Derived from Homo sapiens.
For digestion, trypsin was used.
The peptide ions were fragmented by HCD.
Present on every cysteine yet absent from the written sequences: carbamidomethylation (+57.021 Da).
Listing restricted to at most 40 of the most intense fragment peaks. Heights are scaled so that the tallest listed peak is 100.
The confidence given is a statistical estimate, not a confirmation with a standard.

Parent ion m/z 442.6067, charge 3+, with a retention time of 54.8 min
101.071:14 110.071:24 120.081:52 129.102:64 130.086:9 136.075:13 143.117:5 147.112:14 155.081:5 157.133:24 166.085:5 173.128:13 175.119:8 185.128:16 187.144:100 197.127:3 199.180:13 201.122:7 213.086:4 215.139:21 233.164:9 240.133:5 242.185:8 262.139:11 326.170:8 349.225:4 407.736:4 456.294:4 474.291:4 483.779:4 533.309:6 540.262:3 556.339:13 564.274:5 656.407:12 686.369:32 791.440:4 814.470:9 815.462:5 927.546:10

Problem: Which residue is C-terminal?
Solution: It is lysine (K).

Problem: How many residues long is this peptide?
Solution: It has 12 residues.

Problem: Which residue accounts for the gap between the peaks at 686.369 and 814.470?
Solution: The peaks are 128.101 apart, matching lysine (K) with residue mass 128.095.

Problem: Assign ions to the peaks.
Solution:
147.112: y_1 +K
262.139: y_2 +D
474.291: y_4 +IV
686.369: y_6 +PD
814.470: y_7 +K
407.736: y_7^2
927.546: y_8 +I
556.339: y_10^2 +AI
215.139: b_2 +TL
129.102: y_1-18
130.086: y_1-17
197.127: b_2-18
187.144: a_2
326.170: int. PDI
540.262: int. PDIVD

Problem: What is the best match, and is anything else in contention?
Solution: TLAIIKPDIVDK (confident, 99%)

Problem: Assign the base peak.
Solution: You are looking at a_2 at m/z 187.144, which corresponds to the first 2 residues (TL), charge 1+, minus CO.